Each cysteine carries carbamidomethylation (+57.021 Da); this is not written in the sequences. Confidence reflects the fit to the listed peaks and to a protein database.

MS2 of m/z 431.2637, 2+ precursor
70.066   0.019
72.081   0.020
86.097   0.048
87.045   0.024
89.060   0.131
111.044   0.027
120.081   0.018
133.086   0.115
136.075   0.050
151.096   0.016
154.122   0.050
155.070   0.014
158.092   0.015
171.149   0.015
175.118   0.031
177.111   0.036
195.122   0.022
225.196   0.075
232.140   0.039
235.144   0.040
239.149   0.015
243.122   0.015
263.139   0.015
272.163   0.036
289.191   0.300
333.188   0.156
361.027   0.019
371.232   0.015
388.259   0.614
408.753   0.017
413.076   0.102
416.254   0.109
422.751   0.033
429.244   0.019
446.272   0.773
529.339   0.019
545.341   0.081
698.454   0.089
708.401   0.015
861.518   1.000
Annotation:
- 333.188: y2 +WK
- 446.272: y3 +L
- 545.341: y4 +V
- 416.254: b4
- 529.339: b5 +L
- 429.244: y3-NH3
- 289.191: a3
- 422.751: precursor-NH3 2+
- 861.518: precursor
- 72.081: imm V
- 86.097: imm L/I
Rank 1: TKSVLWK, moderate

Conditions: In terms of species, the sample is from Arabidopsis thaliana. Digestion: trypsin. The spectra were recorded on Q Exactive HF. Charge deconvolution was applied to those fragments whose charge was readable.